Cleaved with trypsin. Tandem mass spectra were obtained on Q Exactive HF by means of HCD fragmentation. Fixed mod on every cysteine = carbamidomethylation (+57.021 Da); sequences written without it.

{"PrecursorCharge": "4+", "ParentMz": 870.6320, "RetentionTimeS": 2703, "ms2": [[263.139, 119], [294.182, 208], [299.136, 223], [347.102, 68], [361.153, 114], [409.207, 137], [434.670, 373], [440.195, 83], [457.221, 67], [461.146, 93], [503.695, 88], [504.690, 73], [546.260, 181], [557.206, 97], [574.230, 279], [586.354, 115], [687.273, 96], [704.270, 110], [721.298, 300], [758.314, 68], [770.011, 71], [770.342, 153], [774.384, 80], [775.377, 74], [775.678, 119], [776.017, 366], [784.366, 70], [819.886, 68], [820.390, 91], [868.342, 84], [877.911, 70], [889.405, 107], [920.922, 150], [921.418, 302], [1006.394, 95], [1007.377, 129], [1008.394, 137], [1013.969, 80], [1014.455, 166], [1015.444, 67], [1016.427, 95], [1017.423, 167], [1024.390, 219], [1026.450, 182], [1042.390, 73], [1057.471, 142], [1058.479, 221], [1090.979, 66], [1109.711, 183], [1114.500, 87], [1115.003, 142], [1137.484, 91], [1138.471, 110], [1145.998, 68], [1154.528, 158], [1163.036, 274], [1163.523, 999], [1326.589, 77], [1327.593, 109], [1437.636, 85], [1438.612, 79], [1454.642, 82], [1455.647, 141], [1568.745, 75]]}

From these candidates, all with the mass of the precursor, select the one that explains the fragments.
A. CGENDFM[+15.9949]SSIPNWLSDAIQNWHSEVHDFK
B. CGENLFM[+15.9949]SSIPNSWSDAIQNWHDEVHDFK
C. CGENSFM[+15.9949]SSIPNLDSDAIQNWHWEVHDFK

B, which is CGENLFM[+15.9949]SSIPNSWSDAIQNWHDEVHDFK. Matched b and y fragment ions: 6 for A, 22 for B and 9 for C.

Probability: 99%
Peak identities: [(294.182, "y2+"), (409.207, "y3+"), (546.260, "y4+"), (774.384, "y6+"), (889.405, "y7+"), (1026.450, "y8+"), (1326.589, "y10+"), (1454.642, "y11+"), (784.366, "y12++"), (819.886, "y13++"), (920.922, "y15++"), (1013.969, "y16++"), (1057.471, "y17++"), (1114.500, "y18++"), (1163.036, "y19++"), (775.678, "y19+++"), (347.102, "b3+"), (461.146, "b4+"), (574.230, "b5+"), (721.298, "b6+"), (868.342, "b7+"), (1042.390, "b9+"), (1437.636, "y11-NH3+"), (775.377, "y12-H2O++"), (557.206, "b5-NH3+"), (704.270, "b6-NH3+"), (1024.390, "b9-H2O+"), (1137.484, "b10-H2O+"), (1138.471, "b10-NH3+"), (299.136, "internal PNS"), (361.153, "internal SWS"), (687.273, "internal PNSWSD"), (820.390, "y13++ 13C"), (921.418, "y15++ 13C"), (1115.003, "y18++ 13C"), (1327.593, "y10+ 13C"), (1455.647, "y11+ 13C")]